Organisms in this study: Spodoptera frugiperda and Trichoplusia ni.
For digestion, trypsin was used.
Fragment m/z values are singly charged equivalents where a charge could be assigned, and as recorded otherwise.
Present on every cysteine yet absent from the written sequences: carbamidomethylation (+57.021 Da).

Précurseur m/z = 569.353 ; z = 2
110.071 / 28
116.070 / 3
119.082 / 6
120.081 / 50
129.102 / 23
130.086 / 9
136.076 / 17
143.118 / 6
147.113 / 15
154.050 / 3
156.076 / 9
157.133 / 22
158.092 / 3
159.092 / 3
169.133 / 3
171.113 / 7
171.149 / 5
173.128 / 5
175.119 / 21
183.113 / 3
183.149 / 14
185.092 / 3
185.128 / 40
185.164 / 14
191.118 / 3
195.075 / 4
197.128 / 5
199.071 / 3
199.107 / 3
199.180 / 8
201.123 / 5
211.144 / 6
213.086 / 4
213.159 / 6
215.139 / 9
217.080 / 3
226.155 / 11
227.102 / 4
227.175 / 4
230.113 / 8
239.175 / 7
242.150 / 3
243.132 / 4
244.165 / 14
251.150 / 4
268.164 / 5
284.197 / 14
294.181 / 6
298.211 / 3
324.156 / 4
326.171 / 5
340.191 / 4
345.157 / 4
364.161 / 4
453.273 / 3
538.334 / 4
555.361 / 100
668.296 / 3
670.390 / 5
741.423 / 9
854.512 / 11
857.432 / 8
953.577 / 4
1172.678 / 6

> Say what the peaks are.
175.119 (y1 +R), 555.361 (y5), 670.390 (y6 +D), 741.423 (y7 +A), 854.512 (y8 +L), 953.577 (y9 +V), 185.128 (b2 +LA), 284.197 (b3 +V), 158.092 (y1-17), 538.334 (y5-17), 157.133 (a2), 268.164 (internal PGL)

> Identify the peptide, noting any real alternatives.
LAVLADPGLLR
Confidence: 99%

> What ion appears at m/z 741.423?
Peak m/z 741.423 -> y7: the last 7 residues (ADPGLLR), charge 1+.

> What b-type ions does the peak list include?
b2 and b3.